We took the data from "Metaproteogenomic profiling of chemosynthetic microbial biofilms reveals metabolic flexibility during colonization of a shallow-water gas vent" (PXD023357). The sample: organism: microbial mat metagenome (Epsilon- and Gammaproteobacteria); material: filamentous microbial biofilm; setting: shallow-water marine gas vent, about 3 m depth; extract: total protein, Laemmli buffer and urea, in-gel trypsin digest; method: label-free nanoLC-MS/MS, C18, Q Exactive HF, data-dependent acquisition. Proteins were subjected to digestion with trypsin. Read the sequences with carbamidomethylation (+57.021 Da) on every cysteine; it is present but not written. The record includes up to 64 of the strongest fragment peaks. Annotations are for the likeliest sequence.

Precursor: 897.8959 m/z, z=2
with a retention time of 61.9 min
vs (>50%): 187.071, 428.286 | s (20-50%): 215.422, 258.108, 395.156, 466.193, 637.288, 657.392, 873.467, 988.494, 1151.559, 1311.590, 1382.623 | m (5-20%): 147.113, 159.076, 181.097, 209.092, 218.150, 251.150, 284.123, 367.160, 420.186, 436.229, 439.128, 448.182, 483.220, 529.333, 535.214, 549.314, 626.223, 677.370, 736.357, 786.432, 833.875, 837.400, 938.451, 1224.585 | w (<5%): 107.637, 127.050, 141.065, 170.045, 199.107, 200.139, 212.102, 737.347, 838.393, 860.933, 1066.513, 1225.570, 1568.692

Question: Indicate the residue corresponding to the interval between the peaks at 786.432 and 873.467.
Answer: Here the gap is 87.035, a match for serine (S) with its residue mass of 87.032.

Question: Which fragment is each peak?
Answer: 147.113 is y1, 218.150 is y2, 428.286 is y4, 529.333 is y5, 657.392 is y7, 786.432 is y8, 873.467 is y9, 988.494 is y10, 1151.559 is y11, 1311.590 is y12, 1382.623 is y13, 1568.692 is y15, 284.123 is b3, 200.139 is y2-H2O, 209.092 is b2-H2O, 395.156 is b4-H2O, 466.193 is b5-H2O, 626.223 is b6-H2O, 199.107 is a2, 159.076 is int(GE-CO), 187.071 is int(GE), 258.108 is int(GEA), 439.128 is int(CYD)

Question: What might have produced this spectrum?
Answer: {"EPGEACYDSEGATPLAK": "high"}

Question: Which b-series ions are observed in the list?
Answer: b3.